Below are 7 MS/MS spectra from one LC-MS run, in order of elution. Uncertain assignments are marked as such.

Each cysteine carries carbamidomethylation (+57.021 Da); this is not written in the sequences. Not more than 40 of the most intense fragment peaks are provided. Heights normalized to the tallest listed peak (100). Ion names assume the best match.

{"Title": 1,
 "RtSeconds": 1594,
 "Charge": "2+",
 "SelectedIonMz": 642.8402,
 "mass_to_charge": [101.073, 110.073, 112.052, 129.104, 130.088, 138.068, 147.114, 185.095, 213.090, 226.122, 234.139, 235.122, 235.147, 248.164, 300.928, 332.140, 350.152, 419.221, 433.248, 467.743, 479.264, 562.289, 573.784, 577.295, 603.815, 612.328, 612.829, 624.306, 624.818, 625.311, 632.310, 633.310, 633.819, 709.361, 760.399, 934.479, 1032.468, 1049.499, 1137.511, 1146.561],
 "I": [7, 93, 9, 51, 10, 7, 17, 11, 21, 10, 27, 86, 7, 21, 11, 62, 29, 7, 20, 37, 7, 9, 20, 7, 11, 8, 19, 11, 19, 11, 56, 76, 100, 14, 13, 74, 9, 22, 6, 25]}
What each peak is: none made
Top hit: no reliable match

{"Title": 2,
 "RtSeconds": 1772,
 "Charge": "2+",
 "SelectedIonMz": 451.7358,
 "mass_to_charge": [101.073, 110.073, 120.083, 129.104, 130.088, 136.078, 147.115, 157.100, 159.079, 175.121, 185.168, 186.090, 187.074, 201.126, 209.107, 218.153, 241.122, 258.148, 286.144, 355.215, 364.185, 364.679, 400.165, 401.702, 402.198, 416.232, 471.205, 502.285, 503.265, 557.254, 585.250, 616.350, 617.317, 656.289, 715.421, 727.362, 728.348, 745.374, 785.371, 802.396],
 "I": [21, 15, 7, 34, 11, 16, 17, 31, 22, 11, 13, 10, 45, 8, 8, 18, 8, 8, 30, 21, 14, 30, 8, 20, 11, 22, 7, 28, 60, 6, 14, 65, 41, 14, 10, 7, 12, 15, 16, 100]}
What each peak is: none made
Top hit: no reliable match

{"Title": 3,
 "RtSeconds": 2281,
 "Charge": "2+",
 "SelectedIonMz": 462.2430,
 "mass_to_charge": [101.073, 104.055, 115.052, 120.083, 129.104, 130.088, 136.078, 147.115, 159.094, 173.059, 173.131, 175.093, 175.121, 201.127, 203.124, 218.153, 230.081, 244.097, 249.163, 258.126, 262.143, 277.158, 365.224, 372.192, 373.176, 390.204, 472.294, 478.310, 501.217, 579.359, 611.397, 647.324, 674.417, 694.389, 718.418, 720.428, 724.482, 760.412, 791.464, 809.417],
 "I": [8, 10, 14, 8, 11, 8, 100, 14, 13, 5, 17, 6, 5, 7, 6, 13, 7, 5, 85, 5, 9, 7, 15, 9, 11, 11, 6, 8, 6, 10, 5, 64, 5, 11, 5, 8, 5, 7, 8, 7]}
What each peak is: [(147.115, "y1 +K"), (262.143, "y2 +D"), (390.204, "y3 +Q"), (647.324, "y5 +WA"), (760.412, "y6 +I"), (277.158, "b2 +YI"), (129.104, "y1-H2O"), (130.088, "y1-NH3"), (372.192, "y3-H2O"), (373.176, "y3-NH3"), (249.163, "a2"), (244.097, "int(QD)"), (258.126, "int(WA)"), (501.217, "int(WAQD)"), (101.073, "Q immonium"), (136.078, "Y immonium"), (159.094, "W immonium")]
Top hit: YIWAQDK
Confidence in the match: 90%
Order taken from the database: W3-A4
Likely interfering peptide: GGDDTLFAK/2 at m/z 462.23, with b2 115.052, y2 218.153, b3 230.081, y3 365.224, y4 478.310, y5 579.359, y6 694.389, y7 809.417

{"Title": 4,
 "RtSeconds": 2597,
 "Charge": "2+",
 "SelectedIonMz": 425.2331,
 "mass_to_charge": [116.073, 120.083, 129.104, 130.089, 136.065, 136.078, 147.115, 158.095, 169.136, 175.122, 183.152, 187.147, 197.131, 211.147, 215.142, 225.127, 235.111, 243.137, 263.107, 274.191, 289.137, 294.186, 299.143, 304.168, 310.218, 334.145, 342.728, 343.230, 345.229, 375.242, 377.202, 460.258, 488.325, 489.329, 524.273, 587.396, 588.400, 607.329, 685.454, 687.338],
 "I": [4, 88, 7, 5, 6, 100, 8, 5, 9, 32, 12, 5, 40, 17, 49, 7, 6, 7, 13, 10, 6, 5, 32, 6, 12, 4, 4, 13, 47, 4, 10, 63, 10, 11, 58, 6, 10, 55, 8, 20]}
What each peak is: [(175.122, "y1 +R"), (274.191, "y2 +V"), (345.229, "y3 +A"), (460.258, "y4 +D"), (607.329, "y5 +F"), (304.168, "y5++"), (243.137, "b2 +EL"), (158.095, "y1-NH3"), (225.127, "b2-H2O"), (215.142, "a2"), (235.111, "int(FD-CO)"), (263.107, "int(FD)"), (334.145, "int(FDA)"), (120.083, "F immonium")]
Top hit: ELFDAVR
Confidence in the match: 85%
Order taken from the database: E1-L2

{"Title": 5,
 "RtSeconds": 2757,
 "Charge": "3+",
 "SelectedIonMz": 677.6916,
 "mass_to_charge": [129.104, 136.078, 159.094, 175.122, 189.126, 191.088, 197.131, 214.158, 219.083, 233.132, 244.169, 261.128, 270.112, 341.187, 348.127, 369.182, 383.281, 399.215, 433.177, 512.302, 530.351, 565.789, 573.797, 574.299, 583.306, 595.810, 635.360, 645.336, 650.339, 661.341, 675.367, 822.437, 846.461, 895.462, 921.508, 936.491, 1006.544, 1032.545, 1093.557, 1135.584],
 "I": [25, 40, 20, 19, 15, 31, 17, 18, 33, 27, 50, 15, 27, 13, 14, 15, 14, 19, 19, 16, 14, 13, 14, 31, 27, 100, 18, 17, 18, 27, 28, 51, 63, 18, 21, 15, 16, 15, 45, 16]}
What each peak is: [(175.122, "y1 +R"), (650.339, "y5"), (846.461, "y7 +PV"), (1032.545, "y8 +W"), (895.462, "y15++"), (214.158, "a2"), (159.094, "W immonium")]
Top hit: QIEAQTAEKWPVTCLTR
Confidence in the match: 90%
Order taken from the database: Q1-I2, E3-K9, P11-V12, T13-T16

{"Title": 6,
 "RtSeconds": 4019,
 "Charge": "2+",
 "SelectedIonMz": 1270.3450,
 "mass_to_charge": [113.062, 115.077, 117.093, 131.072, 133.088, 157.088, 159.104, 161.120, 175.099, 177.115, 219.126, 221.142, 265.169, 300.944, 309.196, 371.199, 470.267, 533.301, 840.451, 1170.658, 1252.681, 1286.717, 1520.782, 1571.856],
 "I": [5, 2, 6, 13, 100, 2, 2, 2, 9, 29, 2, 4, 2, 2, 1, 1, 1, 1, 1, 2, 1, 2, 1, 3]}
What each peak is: none made
Top hit: unidentified

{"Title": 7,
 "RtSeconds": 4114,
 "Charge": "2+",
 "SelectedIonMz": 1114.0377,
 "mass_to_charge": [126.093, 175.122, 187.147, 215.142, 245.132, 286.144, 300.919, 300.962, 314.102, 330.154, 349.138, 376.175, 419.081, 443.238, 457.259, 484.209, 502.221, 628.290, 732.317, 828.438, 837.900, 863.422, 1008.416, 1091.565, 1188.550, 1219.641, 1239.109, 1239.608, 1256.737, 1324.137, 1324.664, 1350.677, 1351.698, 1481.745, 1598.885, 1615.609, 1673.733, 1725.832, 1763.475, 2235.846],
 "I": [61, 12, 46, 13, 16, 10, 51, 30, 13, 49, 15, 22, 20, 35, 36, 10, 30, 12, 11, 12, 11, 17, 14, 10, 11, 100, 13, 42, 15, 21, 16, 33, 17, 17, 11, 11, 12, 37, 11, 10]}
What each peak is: none made
Top hit: unidentified

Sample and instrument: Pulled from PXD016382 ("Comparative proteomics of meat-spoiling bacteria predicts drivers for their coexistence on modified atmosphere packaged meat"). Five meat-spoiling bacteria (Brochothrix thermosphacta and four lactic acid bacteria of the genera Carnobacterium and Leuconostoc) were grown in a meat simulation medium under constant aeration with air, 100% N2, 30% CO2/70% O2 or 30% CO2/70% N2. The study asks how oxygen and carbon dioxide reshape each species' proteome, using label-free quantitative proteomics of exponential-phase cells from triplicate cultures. Peptides were generated by digestion with trypsin. Instrument used: Q Exactive HF-X. Fragmentation used: HCD.